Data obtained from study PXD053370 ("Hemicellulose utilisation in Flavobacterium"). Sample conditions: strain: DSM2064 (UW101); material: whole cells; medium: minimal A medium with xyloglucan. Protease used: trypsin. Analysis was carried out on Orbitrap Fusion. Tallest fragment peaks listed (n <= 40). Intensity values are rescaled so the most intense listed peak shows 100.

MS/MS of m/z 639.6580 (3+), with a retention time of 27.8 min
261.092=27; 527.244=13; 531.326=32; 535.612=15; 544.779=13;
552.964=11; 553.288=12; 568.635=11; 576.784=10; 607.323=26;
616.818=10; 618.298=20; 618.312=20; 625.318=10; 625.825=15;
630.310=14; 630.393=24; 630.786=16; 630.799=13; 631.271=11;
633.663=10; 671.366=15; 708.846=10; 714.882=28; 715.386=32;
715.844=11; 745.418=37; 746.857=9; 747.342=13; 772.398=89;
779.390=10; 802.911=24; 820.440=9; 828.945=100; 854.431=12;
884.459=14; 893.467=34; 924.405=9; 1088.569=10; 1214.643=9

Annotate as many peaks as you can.
ion	m/z
y4	531.33
y5 +V	630.39
y6 +D	745.42
y10^2	607.32
y11^2 +K	671.37
y12^2 +S	714.88
y13^2 +N(deam)	772.40
y14^2 +I	828.95
y14^3	552.96
y15^2 +E	893.47
b2 +ME	261.09
y14-17^2	820.44
y15-18^2	884.46
parent-18^3	633.66
y12^2 13C	715.39

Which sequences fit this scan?
MEIN(deam)SKPEELDVLDRK (confidence 0.98)